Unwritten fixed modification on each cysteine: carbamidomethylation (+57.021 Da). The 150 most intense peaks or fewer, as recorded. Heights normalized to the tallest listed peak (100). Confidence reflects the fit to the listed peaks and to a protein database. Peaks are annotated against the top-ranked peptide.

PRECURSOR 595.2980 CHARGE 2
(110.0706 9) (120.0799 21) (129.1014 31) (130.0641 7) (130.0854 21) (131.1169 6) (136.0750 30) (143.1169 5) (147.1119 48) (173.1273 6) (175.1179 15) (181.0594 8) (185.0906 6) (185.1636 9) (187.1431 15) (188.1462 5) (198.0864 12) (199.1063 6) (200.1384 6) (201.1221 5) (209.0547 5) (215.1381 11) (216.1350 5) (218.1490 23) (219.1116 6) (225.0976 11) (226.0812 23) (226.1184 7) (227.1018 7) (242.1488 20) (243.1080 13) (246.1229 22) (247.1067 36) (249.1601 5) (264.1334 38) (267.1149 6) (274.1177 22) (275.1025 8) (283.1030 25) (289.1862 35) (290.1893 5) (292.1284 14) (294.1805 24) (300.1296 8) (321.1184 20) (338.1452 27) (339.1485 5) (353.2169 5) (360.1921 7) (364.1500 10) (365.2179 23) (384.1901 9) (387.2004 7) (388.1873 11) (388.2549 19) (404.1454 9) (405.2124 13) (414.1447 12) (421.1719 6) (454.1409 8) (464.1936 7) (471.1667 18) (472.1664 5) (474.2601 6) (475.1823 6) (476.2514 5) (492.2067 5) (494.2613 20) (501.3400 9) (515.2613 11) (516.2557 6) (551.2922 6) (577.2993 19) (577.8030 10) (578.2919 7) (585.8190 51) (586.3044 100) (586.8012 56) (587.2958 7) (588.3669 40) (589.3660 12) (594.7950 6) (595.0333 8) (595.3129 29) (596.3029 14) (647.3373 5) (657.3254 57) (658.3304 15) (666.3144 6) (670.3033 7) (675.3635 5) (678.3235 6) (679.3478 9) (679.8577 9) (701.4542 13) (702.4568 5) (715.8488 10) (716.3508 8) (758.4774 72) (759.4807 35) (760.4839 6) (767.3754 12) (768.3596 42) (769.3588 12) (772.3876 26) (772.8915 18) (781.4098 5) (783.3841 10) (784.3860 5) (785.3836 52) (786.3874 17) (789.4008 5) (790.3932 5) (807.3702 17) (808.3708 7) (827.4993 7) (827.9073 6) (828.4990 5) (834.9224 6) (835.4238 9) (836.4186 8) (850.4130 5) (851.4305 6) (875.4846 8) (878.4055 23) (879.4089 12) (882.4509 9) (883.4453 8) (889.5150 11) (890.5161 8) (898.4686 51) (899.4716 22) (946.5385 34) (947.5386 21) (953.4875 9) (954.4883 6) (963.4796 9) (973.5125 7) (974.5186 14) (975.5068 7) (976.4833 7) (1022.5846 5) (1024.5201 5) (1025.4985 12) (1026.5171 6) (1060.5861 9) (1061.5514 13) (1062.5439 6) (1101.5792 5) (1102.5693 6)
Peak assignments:
120.0799	F immonium
129.1014	y1-H2O
130.0854	y1-NH3
136.0750	Y immonium
147.1119	y1
219.1116	int(AF)
242.1488	int(IQ)
264.1334	a2
274.1177	b2-H2O
275.1025	b2-NH3
292.1284	b2
294.1805	y2
364.1500	int(YEA)
365.2179	y3
384.1901	y6-H2O²⁺
387.2004	b3-H2O
388.1873	b3-NH3
405.2124	b3
421.1719	int(QYE)
476.2514	y4-H2O
492.2067	int(QYEA)
494.2613	y4
515.2613	b4-H2O
657.3254	y5
658.3304	y5 M+1
678.3235	b5-H2O
767.3754	y6-H2O
768.3596	y6-NH3
769.3588	y6-NH3 M+1
785.3836	y6
786.3874	y6 M+1
807.3702	b6-H2O
808.3708	b6-H2O M+1
878.4055	b7-H2O
879.4089	b7-H2O M+1
898.4686	y7
899.4716	y7 M+1
What it could be:
#1 QYIQYEAFK	0.99
PTMs: none; Formula: C57H80N12O16; Theoretical neutral mass: 1188.5815 Da; Precursor error: -0.1 ppm; Bond coverage: 7 of 8; From protein: Solute carrier family 53 member 1 (XPR1, Q9UBH6); Observed mass: 1188.581 Da; Residues the ladder does not order: Q1-Y2

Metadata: The sample was obtained from Homo sapiens. Protease for the digest: trypsin. Data were collected with HCD fragmentation on Orbitrap Fusion Lumos.